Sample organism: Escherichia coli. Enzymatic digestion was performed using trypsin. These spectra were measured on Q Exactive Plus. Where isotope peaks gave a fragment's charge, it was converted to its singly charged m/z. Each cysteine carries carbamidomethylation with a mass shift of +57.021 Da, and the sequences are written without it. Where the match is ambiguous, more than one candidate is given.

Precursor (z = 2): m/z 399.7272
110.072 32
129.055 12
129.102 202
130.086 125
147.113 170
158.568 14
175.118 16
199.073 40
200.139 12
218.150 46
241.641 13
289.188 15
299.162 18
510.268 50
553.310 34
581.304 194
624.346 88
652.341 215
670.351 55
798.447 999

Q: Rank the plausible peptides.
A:
#1 [-17.0265]-QREIAAK | 0.95

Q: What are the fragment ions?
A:
ion	m/z
y1-H2O	129.102
y1-NH3	130.086
y1	147.113
y2-H2O	200.139
y2	218.150
y3	289.188
b4	510.268
a5	553.310
b5	581.304
a6	624.346
b6	652.341
p	798.447

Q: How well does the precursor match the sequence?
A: With a calculated m/z of 399.7271, the error comes to +0.4 ppm.

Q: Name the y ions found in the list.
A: y1, y2 and y3.